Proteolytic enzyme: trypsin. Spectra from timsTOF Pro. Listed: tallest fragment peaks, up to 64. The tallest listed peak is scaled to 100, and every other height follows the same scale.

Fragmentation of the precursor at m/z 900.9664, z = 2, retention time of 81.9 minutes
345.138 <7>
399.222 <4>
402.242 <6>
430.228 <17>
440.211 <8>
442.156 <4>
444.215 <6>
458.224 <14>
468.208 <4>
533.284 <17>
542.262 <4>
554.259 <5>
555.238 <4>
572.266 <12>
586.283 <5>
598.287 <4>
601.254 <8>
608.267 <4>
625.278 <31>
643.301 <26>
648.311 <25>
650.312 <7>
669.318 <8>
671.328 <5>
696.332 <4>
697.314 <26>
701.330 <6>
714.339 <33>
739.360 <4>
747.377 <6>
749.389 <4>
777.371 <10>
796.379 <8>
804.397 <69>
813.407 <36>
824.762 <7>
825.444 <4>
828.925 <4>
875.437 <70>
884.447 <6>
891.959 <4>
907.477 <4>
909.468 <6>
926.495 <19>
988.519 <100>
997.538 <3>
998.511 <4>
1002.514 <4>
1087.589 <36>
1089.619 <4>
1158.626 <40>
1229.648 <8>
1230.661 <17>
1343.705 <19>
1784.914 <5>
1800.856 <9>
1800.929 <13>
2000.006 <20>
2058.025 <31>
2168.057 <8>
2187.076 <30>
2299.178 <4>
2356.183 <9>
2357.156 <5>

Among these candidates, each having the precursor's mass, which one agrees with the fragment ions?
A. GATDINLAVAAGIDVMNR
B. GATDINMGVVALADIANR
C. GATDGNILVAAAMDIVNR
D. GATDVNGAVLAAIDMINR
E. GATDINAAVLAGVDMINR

Choice E, GATDINAAVLAGVDMINR. Looking at matched b and y ions, we get 10 for A, 5 for B, 2 for C, 5 for D and 18 for E.

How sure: very high
Identified fragments:
402.242  y3
533.284  y4
648.311  y5
747.377  y6
804.397  y7
875.437  y8
988.519  y9
1087.589  y10
1158.626  y11
1343.705  y13
345.138  b4
458.224  b5
572.266  b6
643.301  b7
714.339  b8
813.407  b9
926.495  b10
997.538  b11
440.211  b5-H2O
554.259  b6-H2O
555.238  b6-NH3
696.332  b8-H2O
697.314  b8-NH3
796.379  b9-NH3
909.468  b10-NH3
430.228  a5
891.959  precursor-H2O 2+
1800.929  precursor